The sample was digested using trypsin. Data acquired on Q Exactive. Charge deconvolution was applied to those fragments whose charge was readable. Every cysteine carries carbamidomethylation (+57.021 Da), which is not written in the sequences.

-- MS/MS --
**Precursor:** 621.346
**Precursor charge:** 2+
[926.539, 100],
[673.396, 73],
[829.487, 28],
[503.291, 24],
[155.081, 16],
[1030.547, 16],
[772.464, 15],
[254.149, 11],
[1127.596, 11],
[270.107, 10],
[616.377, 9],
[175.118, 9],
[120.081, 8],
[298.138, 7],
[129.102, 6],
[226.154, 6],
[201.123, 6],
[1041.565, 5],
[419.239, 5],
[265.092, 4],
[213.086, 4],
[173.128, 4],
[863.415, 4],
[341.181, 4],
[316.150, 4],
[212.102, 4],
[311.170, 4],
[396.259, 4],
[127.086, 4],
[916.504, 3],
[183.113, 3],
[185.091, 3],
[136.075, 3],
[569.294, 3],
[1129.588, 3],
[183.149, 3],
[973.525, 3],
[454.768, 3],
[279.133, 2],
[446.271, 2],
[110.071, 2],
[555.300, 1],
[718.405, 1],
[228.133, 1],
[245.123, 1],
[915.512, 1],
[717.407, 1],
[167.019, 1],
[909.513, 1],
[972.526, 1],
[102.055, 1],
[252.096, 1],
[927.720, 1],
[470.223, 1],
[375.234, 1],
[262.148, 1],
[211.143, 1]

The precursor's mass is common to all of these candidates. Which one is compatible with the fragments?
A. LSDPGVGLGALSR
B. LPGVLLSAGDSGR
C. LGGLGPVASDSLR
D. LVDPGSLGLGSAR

A, LSDPGVGLGALSR. In terms of matched b and y ions, the counts are 15 for A, 2 for B, 3 for C and 5 for D.

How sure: confident
Fragment assignments: 926.539: y10; 673.396: y7; 829.487: y9; 503.291: y5; 155.081: internal-PG; 772.464: y8; 254.149: internal-PGV; 270.107: internal-DPG; 616.377: y6; 175.118: y1; 298.138: b3-H2O; 201.123: b2; 1041.565: y11; 213.086: internal-DP; 173.128: a2; 316.150: b3; 311.170: internal-PGVG; 127.086: internal-PG-CO; 183.113: b2-H2O; 185.091: internal-DP-CO; 569.294: b6; 454.768: y10-H2O(2+); 446.271: y4; 228.133: internal-GLG; 245.123: y2-NH3; 909.513: y10-NH3; 470.223: b5; 375.234: y3; 262.148: y2